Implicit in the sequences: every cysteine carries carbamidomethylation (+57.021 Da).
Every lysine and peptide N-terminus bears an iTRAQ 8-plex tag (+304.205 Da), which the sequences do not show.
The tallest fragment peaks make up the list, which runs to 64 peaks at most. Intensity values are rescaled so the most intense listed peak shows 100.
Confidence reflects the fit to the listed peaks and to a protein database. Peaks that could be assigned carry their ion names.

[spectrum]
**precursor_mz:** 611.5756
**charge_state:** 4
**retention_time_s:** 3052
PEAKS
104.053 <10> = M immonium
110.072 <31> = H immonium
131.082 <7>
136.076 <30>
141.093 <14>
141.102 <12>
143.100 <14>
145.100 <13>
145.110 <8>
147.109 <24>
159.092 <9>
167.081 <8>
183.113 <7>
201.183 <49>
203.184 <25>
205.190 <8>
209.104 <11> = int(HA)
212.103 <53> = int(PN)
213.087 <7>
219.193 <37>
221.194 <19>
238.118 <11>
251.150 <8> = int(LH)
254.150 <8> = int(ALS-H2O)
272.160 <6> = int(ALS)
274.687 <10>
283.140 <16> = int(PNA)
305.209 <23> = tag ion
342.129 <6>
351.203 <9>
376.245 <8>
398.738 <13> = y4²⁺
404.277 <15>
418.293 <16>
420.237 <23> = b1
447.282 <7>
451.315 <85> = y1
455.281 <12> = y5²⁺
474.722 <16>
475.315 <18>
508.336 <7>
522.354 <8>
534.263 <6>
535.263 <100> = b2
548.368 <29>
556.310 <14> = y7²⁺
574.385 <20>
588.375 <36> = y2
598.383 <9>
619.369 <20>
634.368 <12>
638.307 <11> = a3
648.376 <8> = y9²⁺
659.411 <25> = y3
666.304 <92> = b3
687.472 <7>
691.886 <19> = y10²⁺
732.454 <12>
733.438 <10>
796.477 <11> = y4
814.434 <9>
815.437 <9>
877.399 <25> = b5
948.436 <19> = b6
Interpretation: DDMPNALSALSDLHAHK (firm)
Modified residues: only the fixed ones
Chemical formula: C91[13C]14H171N29[15N]2O33S
Calculated monoisotopic mass: 2442.2787 Da
Matched intensity: 54%
Backbone bonds with an ion: 13 of 16
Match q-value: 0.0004
Protein: Hemoglobin subunit alpha (HBA1, P69905)
Observed mass: 2442.273 Da
Residues the ladder does not order: P4-N5, A9-L10, S11-D12

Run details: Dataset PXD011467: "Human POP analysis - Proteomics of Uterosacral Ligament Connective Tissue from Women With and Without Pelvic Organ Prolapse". Sample source (organism): Homo sapiens. The sample: material: uterosacral ligament connective tissue. Proteolysis: trypsin. Measured on Q Exactive.